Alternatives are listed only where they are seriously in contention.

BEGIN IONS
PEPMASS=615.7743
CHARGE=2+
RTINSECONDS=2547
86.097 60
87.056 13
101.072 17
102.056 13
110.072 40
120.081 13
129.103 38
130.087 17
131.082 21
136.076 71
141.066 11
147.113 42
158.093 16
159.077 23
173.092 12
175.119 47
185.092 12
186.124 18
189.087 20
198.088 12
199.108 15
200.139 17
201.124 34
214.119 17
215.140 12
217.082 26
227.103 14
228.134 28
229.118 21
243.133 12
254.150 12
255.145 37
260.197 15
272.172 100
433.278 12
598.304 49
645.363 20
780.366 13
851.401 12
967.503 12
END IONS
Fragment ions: 175.12 -> y1 +R, 780.37 -> y6, 851.40 -> y7 +A, 217.08 -> b2 +SE, 158.09 -> y1-NH3, 189.09 -> a2, 87.06 -> N immonium, 102.06 -> E immonium, 120.08 -> F immonium, 136.08 -> Y immonium
Rank 1: SEYATFNNER, probability 90%
PTMs: none; Monoisotopic mass: 1229.5313 Da; Explained intensity: 24%; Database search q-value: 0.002; Source protein: Integrin beta pat-3 (pat-3, Q27874)

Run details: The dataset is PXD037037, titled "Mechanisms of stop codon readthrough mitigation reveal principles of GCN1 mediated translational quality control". The study's record names Caenorhabditis elegans and Homo sapiens. enzyme=trypsin. Instrument = Q Exactive HF; fragmentation = HCD.